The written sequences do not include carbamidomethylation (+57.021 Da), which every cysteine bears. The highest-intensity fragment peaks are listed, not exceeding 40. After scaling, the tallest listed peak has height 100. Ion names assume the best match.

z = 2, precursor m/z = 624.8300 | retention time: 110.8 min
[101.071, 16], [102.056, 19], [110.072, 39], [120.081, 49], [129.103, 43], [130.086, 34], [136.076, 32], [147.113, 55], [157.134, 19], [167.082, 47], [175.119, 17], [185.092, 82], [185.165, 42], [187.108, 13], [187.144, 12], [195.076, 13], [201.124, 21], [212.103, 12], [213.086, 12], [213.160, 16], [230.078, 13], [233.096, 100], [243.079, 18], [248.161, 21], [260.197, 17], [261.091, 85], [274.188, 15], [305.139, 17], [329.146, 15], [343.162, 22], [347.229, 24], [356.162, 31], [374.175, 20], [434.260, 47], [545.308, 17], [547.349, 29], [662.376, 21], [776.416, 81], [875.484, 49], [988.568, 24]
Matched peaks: {"102.056": "a1", "129.103": "y1-H2O", "130.086": "y1-NH3", "147.113": "y1", "185.165": "int. LV-CO", "201.124": "int. IS", "213.160": "int. LV", "230.078": "int. ND", "233.096": "a2", "243.079": "b2-H2O", "260.197": "y2", "261.091": "b2", "329.146": "int. VND", "343.162": "int. NDI", "347.229": "y3", "356.162": "b3-H2O", "374.175": "b3", "434.260": "y4", "547.349": "y5", "662.376": "y6", "776.416": "y7", "875.484": "y8", "988.568": "y9"}
Peptide call: EMLVNDISSLK
Match probability: 0.99
Other candidates: n/a
PTMs: none
Monoisotopic mass: 1247.6431 Da
Mass error: +1.8 ppm
Bonds covered: 9 of 10
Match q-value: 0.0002
From protein: E3 UFM1-protein ligase 1 homolog (ufl-1, Q17750)
Neutral mass: 1247.645 Da

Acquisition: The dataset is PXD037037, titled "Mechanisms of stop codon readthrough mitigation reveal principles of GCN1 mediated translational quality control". The study's record names Caenorhabditis elegans and Homo sapiens. The proteins had been digested by trypsin. Which instrument and fragmentation? Q Exactive HF and HCD.